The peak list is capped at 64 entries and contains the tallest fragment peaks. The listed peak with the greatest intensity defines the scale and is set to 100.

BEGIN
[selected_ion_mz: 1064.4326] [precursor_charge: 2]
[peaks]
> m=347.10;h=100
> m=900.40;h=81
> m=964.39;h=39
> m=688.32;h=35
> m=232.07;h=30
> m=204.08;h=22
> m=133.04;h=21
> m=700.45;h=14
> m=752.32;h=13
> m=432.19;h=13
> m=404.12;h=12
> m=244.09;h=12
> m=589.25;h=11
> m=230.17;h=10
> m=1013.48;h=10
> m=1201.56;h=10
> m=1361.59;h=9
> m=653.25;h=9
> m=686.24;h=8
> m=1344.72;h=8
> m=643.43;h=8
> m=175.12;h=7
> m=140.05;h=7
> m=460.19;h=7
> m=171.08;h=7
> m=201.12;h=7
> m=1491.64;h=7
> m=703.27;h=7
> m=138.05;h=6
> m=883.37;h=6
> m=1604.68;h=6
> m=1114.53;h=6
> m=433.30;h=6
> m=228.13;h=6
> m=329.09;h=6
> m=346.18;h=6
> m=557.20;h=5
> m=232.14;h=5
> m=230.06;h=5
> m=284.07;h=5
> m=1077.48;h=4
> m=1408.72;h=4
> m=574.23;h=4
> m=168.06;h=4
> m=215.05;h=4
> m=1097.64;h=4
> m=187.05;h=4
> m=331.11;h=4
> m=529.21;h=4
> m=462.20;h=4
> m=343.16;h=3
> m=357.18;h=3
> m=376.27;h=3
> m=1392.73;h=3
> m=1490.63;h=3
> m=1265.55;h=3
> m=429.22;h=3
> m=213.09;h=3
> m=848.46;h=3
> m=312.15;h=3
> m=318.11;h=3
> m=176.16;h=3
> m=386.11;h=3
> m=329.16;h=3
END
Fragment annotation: 175.12 = y1 +R, 232.14 = y2 +G, 346.18 = y3 +N, 653.25 = y5 +C[Carbamidomethyl]M[Oxidation], 752.32 = y6 +V, 964.39 = y8 +PD, 1077.48 = y9 +I, 1265.55 = y11 +ST, 232.07 = b2 +C[Carbamidomethyl]A, 347.10 = b3 +D, 460.19 = b4 +I, 574.23 = b5 +N, 703.27 = b6 +E, 329.16 = y3-NH3, 429.22 = y4-CH4SO, 589.25 = y5-CH4SO, 688.32 = y6-CH4SO, 900.40 = y8-CH4SO, 1013.48 = y9-CH4SO, 1114.53 = y10-CH4SO, 1201.56 = y11-CH4SO, 1361.59 = y12-CH4SO, 1490.63 = y13-CH4SO, 1604.68 = y14-CH4SO, 329.09 = b3-H2O, 557.20 = b5-NH3, 686.24 = b6-NH3, 133.04 = a1, 204.08 = a2, 432.19 = a4, 213.09 = PD internal, 228.13 = IN internal, 244.09 = NE internal, 312.15 = PDV internal, 343.16 = DIN internal, 357.18 = INE internal, 386.11 = NEC[Carbamidomethyl]-H2O internal, 404.12 = NEC[Carbamidomethyl] internal, 462.20 = C[Carbamidomethyl]STI internal
Rank 1: C[Carbamidomethyl]ADINEC[Carbamidomethyl]STIPDVC[Carbamidomethyl]M[Oxidation]NGR, 0.99
PTMs: carbamidomethylation on C1, carbamidomethylation on C7, carbamidomethylation on C14 and oxidation on M15; Elemental formula: C81H134N26O33S4; Backbone bonds with an ion: 13 of 17; Measured neutral mass: 2126.851 Da; Order not shown by the fragments: C1-A2, S8-T9, P11-D12, C14-M15

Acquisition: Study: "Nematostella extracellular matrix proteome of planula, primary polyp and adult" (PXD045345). The analysed material came from Nematostella vectensis. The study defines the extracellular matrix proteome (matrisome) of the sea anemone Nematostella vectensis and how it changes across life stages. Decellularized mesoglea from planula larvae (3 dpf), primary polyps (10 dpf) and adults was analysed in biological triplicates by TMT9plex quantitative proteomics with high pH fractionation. Digestion: trypsin. Data acquired on Q Exactive.